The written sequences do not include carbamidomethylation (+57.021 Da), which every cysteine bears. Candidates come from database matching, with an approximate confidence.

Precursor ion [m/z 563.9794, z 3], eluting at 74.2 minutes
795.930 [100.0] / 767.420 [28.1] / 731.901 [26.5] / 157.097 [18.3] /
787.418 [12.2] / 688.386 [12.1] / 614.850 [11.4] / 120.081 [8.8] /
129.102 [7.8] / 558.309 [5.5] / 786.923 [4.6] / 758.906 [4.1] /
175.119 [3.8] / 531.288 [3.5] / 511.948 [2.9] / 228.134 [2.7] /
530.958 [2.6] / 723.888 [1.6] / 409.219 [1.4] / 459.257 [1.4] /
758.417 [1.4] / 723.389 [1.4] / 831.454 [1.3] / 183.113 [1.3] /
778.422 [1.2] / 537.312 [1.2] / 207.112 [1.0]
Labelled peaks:
175.119	y(1)+
409.219	y(3)+
537.312	y(4)+
831.454	y(6)+
558.309	y(8)++
614.850	y(9)++
688.386	y(10)++
731.901	y(11)++
767.420	y(12)++
511.948	y(12)+++
795.930	y(13)++
530.958	y(13)+++
157.097	b(2)+
228.134	b(3)+
723.389	y(11)-NH3++
758.906	y(12)-NH3++
786.923	y(13)-H2O++
787.418	y(13)-NH3++
129.102	a(2)+
120.081	F immonium
531.288	y(13)+++ M+1
723.888	y(11)-NH3++ M+1
Leading candidate: VGASFLQRFFKFSR, very high
Chemical formula: C81H120N22O18
Monoisotopic mass: 1688.9151 Da
Mass error: +0.8 ppm
Explained intensity: 98%
Backbone bonds with an ion: 10 of 13
Protein: Aspartate aminotransferase, mitochondrial (Got2, P05202)
Order not shown by the fragments: Q7-R8, F12-S13

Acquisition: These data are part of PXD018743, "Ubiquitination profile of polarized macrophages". Sample species: Mus musculus. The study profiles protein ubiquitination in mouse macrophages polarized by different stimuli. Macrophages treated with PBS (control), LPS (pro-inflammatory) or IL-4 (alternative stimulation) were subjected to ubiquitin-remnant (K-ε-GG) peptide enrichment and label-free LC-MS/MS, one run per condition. Protease used: trypsin. Instrument = Q Exactive; fragmentation = HCD.